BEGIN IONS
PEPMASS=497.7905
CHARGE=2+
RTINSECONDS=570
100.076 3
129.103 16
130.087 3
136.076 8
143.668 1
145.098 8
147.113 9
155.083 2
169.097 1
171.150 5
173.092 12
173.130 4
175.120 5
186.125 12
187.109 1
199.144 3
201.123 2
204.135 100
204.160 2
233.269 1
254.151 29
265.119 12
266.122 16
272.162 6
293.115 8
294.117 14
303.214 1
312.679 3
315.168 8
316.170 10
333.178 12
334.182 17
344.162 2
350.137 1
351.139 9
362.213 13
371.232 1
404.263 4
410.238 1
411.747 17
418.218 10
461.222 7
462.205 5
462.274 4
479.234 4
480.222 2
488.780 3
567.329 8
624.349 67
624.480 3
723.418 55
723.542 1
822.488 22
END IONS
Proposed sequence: ATVVGYTKR
Confidence: firm
Molecular formula: C44H75N13O13; Mass error: +5.7 ppm; Matched intensity: 52%; Bonds covered: 8 of 8; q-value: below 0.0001; Protein match: Phenylacetate-coenzyme A ligase (paaK-2, Q72BM0); Residues whose order the peaks leave open: none
Assigned peaks:
y1 +R: 175.120
y2 +K: 303.214
y3 +T: 404.263
y4 +Y: 567.329
y5 +G: 624.349
y5++: 312.679
y6 +V: 723.418
y6++: 362.213
y7 +V: 822.488
y7++: 411.747
y8++ +T: 462.274
b2 +AT: 173.092
b3 +V: 272.162
b4 +V: 371.232
b2-H2O: 155.083
b3-H2O: 254.151
b5-H2O: 410.238
a2: 145.098
precursor-H2O++: 488.780
int(VV-CO): 171.150
int(TV-CO): 173.130
int(VV): 199.144
int(TV): 201.123
int(YT): 265.119
imm Y: 136.076

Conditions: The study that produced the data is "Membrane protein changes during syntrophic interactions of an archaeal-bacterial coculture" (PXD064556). Organisms in this study: Nitratidesulfovibrio vulgaris str. Hildenborough and Methanococcus maripaludis S2. Sample conditions: material: whole cells; medium: CCMA medium, anaerobic, 37 °C; time: stationary phase. The digestion used trypsin. Mass spectrometer: Orbitrap Exploris 480. Fragmentation method: HCD.